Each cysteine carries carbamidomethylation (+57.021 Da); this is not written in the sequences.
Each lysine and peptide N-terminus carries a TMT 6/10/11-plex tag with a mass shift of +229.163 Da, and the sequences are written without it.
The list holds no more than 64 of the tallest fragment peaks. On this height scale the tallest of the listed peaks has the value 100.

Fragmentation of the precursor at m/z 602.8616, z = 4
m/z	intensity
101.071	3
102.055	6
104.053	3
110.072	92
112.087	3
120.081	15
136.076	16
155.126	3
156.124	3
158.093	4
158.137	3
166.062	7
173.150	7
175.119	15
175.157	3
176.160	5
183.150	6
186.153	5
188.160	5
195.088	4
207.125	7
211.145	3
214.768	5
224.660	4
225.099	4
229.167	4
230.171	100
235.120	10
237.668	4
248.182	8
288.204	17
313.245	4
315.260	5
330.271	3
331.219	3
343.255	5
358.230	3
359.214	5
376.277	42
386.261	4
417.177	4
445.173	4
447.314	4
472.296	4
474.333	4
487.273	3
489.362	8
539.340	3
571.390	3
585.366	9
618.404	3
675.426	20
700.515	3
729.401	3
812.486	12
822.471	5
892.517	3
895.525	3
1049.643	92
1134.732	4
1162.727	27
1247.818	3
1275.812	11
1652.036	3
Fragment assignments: 376.277 y1; 489.362 y2; 618.404 y3; 675.426 y4; 812.486 y5; 343.255 b1; 700.515 b2; 1049.643 b5; 1162.727 b6; 1275.812 b7; 892.517 y6-NH3; 729.401 y11-NH3²⁺; 315.260 a1; 1134.732 a6; 1247.818 a7; 195.088 internal HG; 207.125 internal PH-CO; 225.099 internal HS; 235.120 internal PH; 102.055 imm. E; 110.072 imm. H; 120.081 imm. F; 230.171 cleaved tag
Leading candidate: IKSFDLIHSPHGELK - 99%
Chemical formula: C103[13C]12H185N24[15N]3O28 | Bonds covered: 10 of 14 | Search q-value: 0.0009 | Protein match: WD repeat-containing protein 3 (WDR3, Q9UNX4) | Location: 365-379 | Taxon: Homo sapiens | Order not fixed by the main ion series: S3-D5, H8-P10

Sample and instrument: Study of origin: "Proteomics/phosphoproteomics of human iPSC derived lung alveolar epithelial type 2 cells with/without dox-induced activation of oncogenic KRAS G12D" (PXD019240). Taxonomy: Homo sapiens. Enzymatic digestion was performed using trypsin. Note that the instrument was Q Exactive HF-X. Where isotope peaks gave a fragment's charge, it was converted to its singly charged m/z.